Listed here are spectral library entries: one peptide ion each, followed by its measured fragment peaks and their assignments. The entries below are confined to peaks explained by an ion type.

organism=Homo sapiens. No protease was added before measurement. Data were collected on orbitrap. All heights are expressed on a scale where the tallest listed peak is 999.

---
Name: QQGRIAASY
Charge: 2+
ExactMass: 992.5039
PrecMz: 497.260
masses: [136.076, 143.082, 182.081, 227.114, 239.114, 240.098, 251.103, 269.114, 354.201, 452.236, 453.220, 566.304, 636.358, 637.341, 654.368, 697.409, 708.378, 725.406, 737.393, 784.444, 794.426, 795.413, 812.438, 848.426, 865.452]
heights: [759, 59, 999, 110, 67, 112, 71, 353, 93, 59, 358, 191, 228, 364, 78, 168, 290, 102, 475, 85, 208, 122, 398, 94, 165]
assignment: ["imm(Y)", "int AA", "y1", "b4-NH3++", "b2-H2O", "b2-NH3", "y2-H2O", "y2", "b7-H2O++", "b4-H2O", "b4-NH3", "b5-NH3", "b6-H2O", "b6-NH3", "b6", "a7", "b7-NH3", "b7", "y7", "a8", "b8-H2O", "b8-NH3", "b8", "y8-NH3", "y8"]
Conf.: 99%

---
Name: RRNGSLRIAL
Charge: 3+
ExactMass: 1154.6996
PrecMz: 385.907
masses: [112.087, 132.102, 157.108, 203.139, 286.157, 342.699, 468.286, 472.325, 554.279, 585.411, 672.442, 823.464, 840.491, 936.546, 1007.587, 1155.706]
heights: [42, 216, 83, 39, 34, 50, 35, 54, 31, 37, 32, 630, 129, 200, 100, 999]
assignment: ["imm(R-NH3)", "y1", "b2++", "y2", "b5++", "b6++", "b8-H2O++", "y4", "b5-NH3", "y5", "y6", "b7-NH3", "b7", "b8-NH3", "b9-NH3", "parent"]
Conf.: 99%

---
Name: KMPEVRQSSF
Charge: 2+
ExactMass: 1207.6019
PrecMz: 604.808
masses: [112.087, 120.081, 166.086, 199.108, 227.103, 242.133, 260.143, 326.171, 475.241, 482.272, 624.313, 697.362, 723.378, 852.422, 932.449, 949.474, 1080.513]
heights: [19, 135, 40, 39, 39, 17, 41, 18, 46, 36, 29, 15, 282, 151, 38, 999, 221]
assignment: ["imm(R-NH3)", "imm(F)", "y1", "int PE-CO", "int PE", "b2-H2O", "b2", "int PEV", "y8++", "int PEVR", "y5", "int PEVRQS", "y6", "y7", "y8-NH3", "y8", "y9"]
Conf.: 99%

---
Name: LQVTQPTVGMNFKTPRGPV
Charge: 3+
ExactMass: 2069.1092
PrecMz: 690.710
masses: [155.081, 171.113, 173.128, 181.097, 183.113, 197.129, 199.107, 201.123, 225.123, 230.114, 242.150, 341.218, 355.197, 525.314, 626.362, 754.457, 901.525, 1015.567, 1146.606, 1186.609, 1203.629, 1302.699, 1403.744, 1500.798, 1610.842]
heights: [51, 83, 65, 111, 76, 58, 144, 78, 153, 93, 511, 59, 52, 249, 219, 210, 147, 282, 108, 75, 731, 277, 260, 999, 155]
assignment: ["int GP", "int PT-CO", "int VT-CO", "int PT-H2O", "int VT-H2O", "y2-H2O", "int PT", "int VT", "b2-NH3", "int TQ", "b2", "b3", "int PTVG", "y5", "y6", "y7", "y8", "y9", "y10", "y11-NH3", "y11", "y12", "y13", "y14", "y15-H2O"]
Conf.: 99%

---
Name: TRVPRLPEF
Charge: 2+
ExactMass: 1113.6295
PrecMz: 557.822
masses: [120.081, 166.086, 241.130, 258.157, 277.118, 362.234, 392.182, 507.299, 548.816, 593.352, 610.378, 706.436, 758.420, 857.487, 932.532, 949.556, 1114.636]
heights: [195, 64, 143, 30, 35, 21, 48, 26, 23, 92, 163, 201, 230, 197, 26, 68, 999]
assignment: ["imm(F)", "y1", "b2-NH3", "b2", "y2-H2O", "b6++", "y3", "y8++", "parent-H2O++", "b5-NH3", "b5", "b6-NH3", "y6", "y7", "b8-NH3", "b8", "parent"]
Conf.: 99%